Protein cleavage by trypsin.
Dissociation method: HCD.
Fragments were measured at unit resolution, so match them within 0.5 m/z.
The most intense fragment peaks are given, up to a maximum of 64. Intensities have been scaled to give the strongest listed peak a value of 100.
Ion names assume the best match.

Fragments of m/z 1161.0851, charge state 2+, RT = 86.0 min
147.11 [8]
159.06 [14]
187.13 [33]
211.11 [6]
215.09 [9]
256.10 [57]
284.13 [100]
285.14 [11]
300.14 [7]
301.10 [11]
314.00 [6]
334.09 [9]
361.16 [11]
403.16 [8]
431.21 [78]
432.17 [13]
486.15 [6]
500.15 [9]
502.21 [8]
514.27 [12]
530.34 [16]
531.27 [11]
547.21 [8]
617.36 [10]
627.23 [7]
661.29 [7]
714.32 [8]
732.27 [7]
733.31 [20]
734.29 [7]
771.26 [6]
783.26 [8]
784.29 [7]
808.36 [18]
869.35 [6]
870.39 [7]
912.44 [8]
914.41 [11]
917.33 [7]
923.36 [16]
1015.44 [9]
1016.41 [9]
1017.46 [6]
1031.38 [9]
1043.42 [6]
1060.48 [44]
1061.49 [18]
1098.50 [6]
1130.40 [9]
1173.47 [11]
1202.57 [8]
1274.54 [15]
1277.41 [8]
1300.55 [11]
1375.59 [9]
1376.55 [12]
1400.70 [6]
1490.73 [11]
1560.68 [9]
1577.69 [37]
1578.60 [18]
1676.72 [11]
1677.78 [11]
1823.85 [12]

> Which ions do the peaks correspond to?
y1 147.11
y3 361.16
y4 547.21
y5 661.29
y6 808.36
y7 923.36
y8 1060.48
y9 1173.47
y10 1274.54
y11 1375.59
y12 1490.73
y13 1577.69
y14 1676.72
y15 1823.85
y15^2+ 912.44
b2 215.09
b17^2+ 1031.38
y8-NH3 1043.42
y13-NH3 1560.68
b5-H2O 627.23
b10-H2O 1130.40
a2 187.13
a3 284.13
a5 617.36
Imm-W 159.06
y8 isotope 1061.49
y13 isotope 1578.60
y14 isotope 1677.78

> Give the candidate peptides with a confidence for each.
TIPWFVSDTTIHDFNWTIK
Assignment confidence: near certain

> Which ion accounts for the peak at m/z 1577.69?
Assignment for m/z 1577.69: y13, i.e. the last 13 residues (SDTTIHDFNWTIK), charge 1+.

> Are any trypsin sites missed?
Zero missed sites.